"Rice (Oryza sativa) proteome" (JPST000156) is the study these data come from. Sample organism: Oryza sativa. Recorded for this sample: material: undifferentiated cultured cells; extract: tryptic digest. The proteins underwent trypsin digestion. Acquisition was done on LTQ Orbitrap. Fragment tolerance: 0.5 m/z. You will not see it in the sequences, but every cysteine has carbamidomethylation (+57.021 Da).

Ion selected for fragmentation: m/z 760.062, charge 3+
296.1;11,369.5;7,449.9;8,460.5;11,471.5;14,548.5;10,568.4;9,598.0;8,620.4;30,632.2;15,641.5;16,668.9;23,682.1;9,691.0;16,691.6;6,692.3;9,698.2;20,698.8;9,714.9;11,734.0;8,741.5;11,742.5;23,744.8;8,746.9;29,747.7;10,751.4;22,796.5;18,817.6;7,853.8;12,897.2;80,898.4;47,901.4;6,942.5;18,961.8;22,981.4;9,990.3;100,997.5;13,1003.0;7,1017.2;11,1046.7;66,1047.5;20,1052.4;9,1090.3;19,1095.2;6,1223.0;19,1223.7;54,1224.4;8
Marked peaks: y6 (751.4), y7 +F (898.4), y7²⁺ (449.9), y8 +V (997.5), y11²⁺ +PLE (668.9), y12²⁺ +R (746.9), y13²⁺ +V (796.5), y14²⁺ +N (853.8), y15²⁺ +S (897.2), y16²⁺ +E (961.8), y17²⁺ +G (990.3), y18²⁺ +L (1046.7), y18³⁺ (698.2), y19²⁺ +S (1090.3), b9 (942.5), b13²⁺ (691.0), b18²⁺ (1003.0), b13-H2O²⁺ (682.1), y5 or y10²⁺ (620.4), b12²⁺ or y16³⁺ (641.5)
Peptide candidates:
#1 VSLGESNVRPLEVFMCSVVR [99%]
Mods: only the fixed ones
Monoisotopic mass: 2277.1610 Da
Bonds covered: 13 of 19
Protein: Os01g0338000 protein (Os01g0338000, Q93W16)
Location: 158-177
Species: Oryza sativa
Observed mass: 2277.164 Da
Order taken from the database: P10-E12, M15-V18, V19-R20